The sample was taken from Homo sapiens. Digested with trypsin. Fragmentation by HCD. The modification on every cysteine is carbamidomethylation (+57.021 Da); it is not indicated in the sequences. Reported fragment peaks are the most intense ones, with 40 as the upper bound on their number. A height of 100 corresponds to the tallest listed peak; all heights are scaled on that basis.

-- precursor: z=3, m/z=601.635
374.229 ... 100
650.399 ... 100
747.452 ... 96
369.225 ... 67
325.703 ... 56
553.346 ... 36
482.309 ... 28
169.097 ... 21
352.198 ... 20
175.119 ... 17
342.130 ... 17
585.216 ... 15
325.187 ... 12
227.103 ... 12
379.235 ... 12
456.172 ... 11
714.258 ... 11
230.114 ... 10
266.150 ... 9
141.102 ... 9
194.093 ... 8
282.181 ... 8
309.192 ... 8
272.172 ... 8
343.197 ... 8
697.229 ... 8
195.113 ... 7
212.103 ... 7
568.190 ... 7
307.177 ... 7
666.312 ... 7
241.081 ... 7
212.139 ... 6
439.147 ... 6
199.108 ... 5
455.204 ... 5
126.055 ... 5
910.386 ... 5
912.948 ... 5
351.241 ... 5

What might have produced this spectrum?
QTLPEDNEEPPALPPR
Probability: 99%

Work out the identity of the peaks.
{"y7++": 374.229, "y6": 650.399, "y7": 747.452, "y3": 369.225, "y6++": 325.703, "y5": 553.346, "y4": 482.309, "PA internal": 169.097, "y3-NH3": 352.198, "y1": 175.119, "PED internal": 342.130, "PEDNE internal": 585.216, "b3-H2O": 325.187, "PE internal": 227.103, "PPAL internal": 379.235, "PEDN internal": 456.172, "PEDNEE internal": 714.258, "b2": 230.114, "PPA internal": 266.150, "PA-CO internal": 141.102, "PAL internal": 282.181, "y2": 272.172, "b3": 343.197, "PP internal": 195.113, "b2-H2O": 212.103, "b6-H2O": 666.312, "PE-CO internal": 199.108, "b8-NH3": 910.386}

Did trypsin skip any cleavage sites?
Missed sites: 0.